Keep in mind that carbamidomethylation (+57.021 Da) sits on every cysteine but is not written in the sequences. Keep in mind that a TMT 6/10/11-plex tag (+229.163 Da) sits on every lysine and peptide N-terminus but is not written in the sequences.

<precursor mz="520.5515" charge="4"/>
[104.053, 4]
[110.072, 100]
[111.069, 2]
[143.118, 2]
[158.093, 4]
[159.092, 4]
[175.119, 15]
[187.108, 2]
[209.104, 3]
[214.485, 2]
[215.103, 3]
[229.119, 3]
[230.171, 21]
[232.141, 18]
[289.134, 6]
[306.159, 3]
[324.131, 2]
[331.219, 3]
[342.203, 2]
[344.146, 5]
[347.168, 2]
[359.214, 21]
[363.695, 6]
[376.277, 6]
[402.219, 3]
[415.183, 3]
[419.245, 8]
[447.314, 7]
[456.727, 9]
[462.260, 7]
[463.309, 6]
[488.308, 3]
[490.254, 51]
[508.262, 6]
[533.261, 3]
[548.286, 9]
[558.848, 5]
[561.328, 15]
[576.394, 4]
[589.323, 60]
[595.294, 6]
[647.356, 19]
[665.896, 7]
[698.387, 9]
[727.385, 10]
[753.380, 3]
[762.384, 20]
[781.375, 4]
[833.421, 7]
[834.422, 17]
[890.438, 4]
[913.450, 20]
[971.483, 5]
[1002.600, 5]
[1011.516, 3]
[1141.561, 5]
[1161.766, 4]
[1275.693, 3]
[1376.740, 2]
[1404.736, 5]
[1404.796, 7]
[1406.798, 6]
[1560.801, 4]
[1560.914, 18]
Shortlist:
#1 YDSWHKEVLSK (99%)
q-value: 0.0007
Observed mass: 2078.177 Da
Order not fixed by the main ion series: Y1-D2
Fragment ions:
110.072: H immonium
159.092: W immonium
230.171: tag ion
342.203: EVL internal
376.277: y1
463.309: y2
490.254: b2-H2O
508.262: b2
576.394: y3
595.294: b3
753.380: a4
781.375: b4
1161.766: y6
1275.693: b6
1376.740: a7
1404.736: b7

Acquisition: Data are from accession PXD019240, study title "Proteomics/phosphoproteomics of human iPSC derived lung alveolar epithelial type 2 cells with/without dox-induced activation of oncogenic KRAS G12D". Sample source (organism): Homo sapiens. The sample: strain: iPSC line with NKX2-1 GFP and SFTPC tdTomato reporters; material: iPSC-derived alveolar epithelial type 2 cells; genotype: doxycycline-inducible KRAS G12D in AAVS1; extract: whole proteome; tmt mix: doxycycline vs vehicle. Enzyme: trypsin. These spectra were measured on Q Exactive HF-X. Fragments with a clear isotope pattern were recalculated as singly charged ions.